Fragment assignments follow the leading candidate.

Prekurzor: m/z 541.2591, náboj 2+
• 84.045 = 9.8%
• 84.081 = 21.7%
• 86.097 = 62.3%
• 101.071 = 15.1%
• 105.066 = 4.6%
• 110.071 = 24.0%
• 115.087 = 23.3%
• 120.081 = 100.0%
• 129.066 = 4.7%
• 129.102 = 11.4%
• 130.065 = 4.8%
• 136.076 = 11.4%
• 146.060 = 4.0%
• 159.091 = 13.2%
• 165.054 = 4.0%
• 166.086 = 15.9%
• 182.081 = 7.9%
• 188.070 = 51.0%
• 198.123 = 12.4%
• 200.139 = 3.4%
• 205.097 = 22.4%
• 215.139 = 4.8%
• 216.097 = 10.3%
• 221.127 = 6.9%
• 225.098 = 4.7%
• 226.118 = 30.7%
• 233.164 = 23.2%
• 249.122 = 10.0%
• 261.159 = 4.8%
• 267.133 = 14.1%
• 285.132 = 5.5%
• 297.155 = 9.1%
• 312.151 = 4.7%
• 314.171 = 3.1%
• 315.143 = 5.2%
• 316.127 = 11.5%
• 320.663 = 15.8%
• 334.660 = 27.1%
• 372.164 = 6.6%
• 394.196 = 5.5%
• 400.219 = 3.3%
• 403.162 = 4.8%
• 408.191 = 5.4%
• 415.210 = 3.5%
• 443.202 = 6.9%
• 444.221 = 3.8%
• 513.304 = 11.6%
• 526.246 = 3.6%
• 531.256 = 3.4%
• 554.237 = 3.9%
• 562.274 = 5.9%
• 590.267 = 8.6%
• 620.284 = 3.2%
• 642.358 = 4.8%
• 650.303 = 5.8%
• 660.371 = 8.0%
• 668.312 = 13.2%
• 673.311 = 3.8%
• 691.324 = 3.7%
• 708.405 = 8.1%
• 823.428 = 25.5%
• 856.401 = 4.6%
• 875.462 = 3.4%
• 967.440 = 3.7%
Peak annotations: 120.081 -> F immonium; 226.118 -> b2; 334.660 -> b6^2; 110.071 -> H immonium; 166.086 -> y1; 101.071 -> Q immonium; 267.133 -> y2; 668.312 -> b6; 198.123 -> a2; 249.122 -> y2-H2O; 84.045 -> Q-NH3 immonium; 297.155 -> b3; 443.202 -> int. AFSH; 372.164 -> int. FSH; 650.303 -> b6-H2O; 408.191 -> b7^2; 856.401 -> y7; 444.221 -> b4; 531.256 -> b5; 620.284 -> y5-H2O
ID: PQAFSHFTF [99%]
Modified residues: none
Mass error: +0.7 ppm
Backbone bonds with an ion: 7 of 8
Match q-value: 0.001
From protein: Eukaryotic elongation factor 2 kinase (EEF2K, O00418)
Residues: 255-263
Neutral mass: 1080.504 Da
Residues whose order the peaks leave open: P1-Q2

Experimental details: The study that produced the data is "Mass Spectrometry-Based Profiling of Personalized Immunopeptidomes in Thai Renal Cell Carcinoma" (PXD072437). The sample is from Homo sapiens. The sample: material: kidney tumour tissue; clinical group: renal cell carcinoma; extract: HLA class I immunopeptides (W6/32 immunoprecipitation); fraction: 6. Keep in mind that nobody digested this sample with a protease before measuring it. Source instrument: Q Exactive HF.